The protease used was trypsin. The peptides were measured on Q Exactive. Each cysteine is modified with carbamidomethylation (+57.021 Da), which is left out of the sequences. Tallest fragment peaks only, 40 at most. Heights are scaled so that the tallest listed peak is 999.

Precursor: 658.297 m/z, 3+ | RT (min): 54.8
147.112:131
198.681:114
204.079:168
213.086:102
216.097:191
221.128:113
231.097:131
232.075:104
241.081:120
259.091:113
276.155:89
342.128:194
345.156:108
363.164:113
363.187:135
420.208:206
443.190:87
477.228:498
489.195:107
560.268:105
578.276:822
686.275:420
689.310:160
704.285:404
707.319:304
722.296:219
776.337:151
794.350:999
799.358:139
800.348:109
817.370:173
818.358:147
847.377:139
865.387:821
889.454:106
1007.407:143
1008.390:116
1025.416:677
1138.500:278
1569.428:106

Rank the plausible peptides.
{"EETFNTLLCASETGGSEK": "99%"}

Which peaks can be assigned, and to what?
147.112 -> y1, 204.079 -> int(CA-CO), 216.097 -> int(NT), 231.097 -> a2, 232.075 -> int(CA), 241.081 -> b2-H2O, 259.091 -> b2, 276.155 -> y2, 342.128 -> b3-H2O, 345.156 -> y7-H2O++, 363.164 -> int(TFN), 363.187 -> y3, 420.208 -> y4, 477.228 -> y5, 489.195 -> b4-H2O, 560.268 -> y6-H2O, 578.276 -> y6, 689.310 -> y7-H2O, 704.285 -> b6-H2O, 707.319 -> y7, 722.296 -> b6, 776.337 -> y8-H2O, 794.350 -> y8, 817.370 -> b7-H2O, 818.358 -> b7-NH3, 847.377 -> y9-H2O, 865.387 -> y9, 1007.407 -> y10-H2O, 1008.390 -> y10-NH3, 1025.416 -> y10, 1138.500 -> y11

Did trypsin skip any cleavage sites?
No.

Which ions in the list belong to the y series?
y1, y2, y3, y4, y5, y6, y7, y8, y9, y10 and y11.